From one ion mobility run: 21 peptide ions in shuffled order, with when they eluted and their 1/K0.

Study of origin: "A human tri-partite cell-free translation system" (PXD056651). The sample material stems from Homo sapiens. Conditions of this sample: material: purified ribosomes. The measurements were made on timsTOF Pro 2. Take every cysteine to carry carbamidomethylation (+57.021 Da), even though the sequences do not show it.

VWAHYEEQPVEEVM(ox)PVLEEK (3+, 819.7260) RT 69.2 min; 1/K0 = 0.957
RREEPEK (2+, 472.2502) RT 0.7 min; 1/K0 = 0.778
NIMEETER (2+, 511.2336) RT 24.0 min; 1/K0 = 0.821
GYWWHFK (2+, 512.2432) RT 61.5 min; 1/K0 = 0.834
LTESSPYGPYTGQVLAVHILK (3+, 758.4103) RT 84.5 min; 1/K0 = 1.020
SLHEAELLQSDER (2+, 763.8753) RT 38.6 min; 1/K0 = 1.015
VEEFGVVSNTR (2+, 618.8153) RT 44.6 min; 1/K0 = 0.926
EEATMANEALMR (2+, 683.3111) RT 47.2 min; 1/K0 = 0.966
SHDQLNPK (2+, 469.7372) RT 8.9 min; 1/K0 = 0.814
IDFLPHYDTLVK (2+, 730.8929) RT 79.3 min; 1/K0 = 1.029
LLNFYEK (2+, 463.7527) RT 55.4 min; 1/K0 = 0.811
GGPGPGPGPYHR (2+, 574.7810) RT 15.6 min; 1/K0 = 0.875
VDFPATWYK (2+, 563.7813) RT 72.1 min; 1/K0 = 0.877
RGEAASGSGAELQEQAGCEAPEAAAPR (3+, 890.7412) RT 37.4 min; 1/K0 = 0.987
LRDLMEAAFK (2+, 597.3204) RT 57.7 min; 1/K0 = 0.916
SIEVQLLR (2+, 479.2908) RT 64.4 min; 1/K0 = 0.821
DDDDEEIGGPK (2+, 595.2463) RT 21.3 min; 1/K0 = 0.882
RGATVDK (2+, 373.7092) RT 2.5 min; 1/K0 = 0.701
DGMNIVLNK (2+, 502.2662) RT 53.9 min; 1/K0 = 0.823
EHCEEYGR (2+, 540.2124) RT 8.9 min; 1/K0 = 0.870
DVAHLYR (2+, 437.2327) RT 26.0 min; 1/K0 = 0.800